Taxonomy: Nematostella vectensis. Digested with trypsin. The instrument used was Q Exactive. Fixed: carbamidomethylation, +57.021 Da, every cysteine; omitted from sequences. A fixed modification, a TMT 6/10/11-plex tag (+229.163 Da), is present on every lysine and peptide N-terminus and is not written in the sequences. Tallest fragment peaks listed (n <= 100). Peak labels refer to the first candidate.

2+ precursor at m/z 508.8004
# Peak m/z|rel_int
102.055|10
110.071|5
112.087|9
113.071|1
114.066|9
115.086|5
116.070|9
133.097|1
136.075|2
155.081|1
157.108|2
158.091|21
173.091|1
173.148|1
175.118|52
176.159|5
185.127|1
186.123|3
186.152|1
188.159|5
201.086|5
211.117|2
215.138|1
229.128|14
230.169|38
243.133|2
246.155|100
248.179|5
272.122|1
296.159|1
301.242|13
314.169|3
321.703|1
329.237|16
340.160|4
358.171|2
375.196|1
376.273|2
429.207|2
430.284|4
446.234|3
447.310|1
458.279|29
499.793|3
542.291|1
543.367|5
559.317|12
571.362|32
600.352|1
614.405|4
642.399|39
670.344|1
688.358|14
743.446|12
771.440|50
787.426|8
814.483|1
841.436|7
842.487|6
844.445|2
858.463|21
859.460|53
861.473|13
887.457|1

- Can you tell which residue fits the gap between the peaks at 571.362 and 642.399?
  Peak-to-peak difference 71.037; matches alanine (A), residue mass 71.037.

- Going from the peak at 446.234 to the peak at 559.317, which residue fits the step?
  Spacing 113.083 -> leucine or isoleucine (L/I), residue mass 113.084.

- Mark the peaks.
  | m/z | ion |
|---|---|
| 175.118 | y(1) +R |
| 246.155 | y(2) +A |
| 375.196 | y(3) +E |
| 446.234 | y(4) +A |
| 559.317 | y(5) +L |
| 688.358 | y(6) +E |
| 329.237 | b(1) +V |
| 458.279 | b(2) +E |
| 571.362 | b(3) +L |
| 642.399 | b(4) +A |
| 771.440 | b(5) +E |
| 157.108 | y(1)-H2O |
| 158.091 | y(1)-NH3 |
| 229.128 | y(2)-NH3 |
| 358.171 | y(3)-NH3 |
| 429.207 | y(4)-NH3 |
| 542.291 | y(5)-NH3 |
| 670.344 | y(6)-H2O |
| 301.242 | a(1) |
| 430.284 | a(2) |
| 543.367 | a(3) |
| 614.405 | a(4) |
| 743.446 | a(5) |
| 499.793 | p-H2O²⁺ |
| 173.091 | int AE-CO |
| 185.127 | int LA |
| 201.086 | int AE |
| 215.138 | int EL-CO |
| 243.133 | int EL |
| 272.122 | int AEA |
| 296.159 | int ELA-H2O |
| 314.169 | int ELA |
| 102.055 | immonium E |
| 112.087 | immonium R-NH3 |
| 230.169 | whole tag |

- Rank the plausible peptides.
  VELAEAR
Estimated probability: 0.99

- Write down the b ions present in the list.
  b1, b2, b3, b4 and b5.